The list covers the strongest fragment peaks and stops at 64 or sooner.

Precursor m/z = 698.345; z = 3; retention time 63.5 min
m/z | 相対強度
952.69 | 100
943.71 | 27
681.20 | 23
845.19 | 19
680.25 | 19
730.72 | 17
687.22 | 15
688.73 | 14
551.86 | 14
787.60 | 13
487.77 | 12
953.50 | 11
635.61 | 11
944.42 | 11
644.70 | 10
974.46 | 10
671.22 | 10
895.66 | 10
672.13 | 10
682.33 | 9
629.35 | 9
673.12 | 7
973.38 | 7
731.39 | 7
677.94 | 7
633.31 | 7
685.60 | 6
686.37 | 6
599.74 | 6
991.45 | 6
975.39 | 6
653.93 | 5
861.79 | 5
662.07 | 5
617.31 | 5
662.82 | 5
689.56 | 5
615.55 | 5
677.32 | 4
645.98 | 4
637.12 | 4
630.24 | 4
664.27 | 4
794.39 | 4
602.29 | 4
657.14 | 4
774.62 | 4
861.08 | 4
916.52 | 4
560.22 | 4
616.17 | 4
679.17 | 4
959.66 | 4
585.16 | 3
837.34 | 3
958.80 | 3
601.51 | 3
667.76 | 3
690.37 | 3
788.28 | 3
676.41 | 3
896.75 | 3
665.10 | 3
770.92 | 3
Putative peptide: [+42.0106]-M[+15.9949]NTDITASVKPEYPVVDR
Estimated probability: 0.99
Modifications: acetylation on the N-terminus and oxidation on M1; Molecular formula: C90H145N23O32S; Theoretical neutral mass: 2092.0147 Da; Intensity explained: 40%; Backbone bonds with an ion: 9 of 17; Observed mass: 2092.013 Da; Order not fixed by the main ion series: S8-V9, P11-R18
Fragment assignments: 633.31: b(5), 644.70: y(11)(2+), 680.25: y(12)(2+), 787.60: y(14)(2+), 845.19: y(15)(2+), 895.66: y(16)(2+), 943.71: y(17)-H2O(2+), 952.69: y(17)(2+), 974.46: y(8), 975.39: y(8) M+1, 991.45: b(9)

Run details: Protein cleavage by trypsin. Fragmented using CID. Fragment m/z values are accurate only to about 0.5.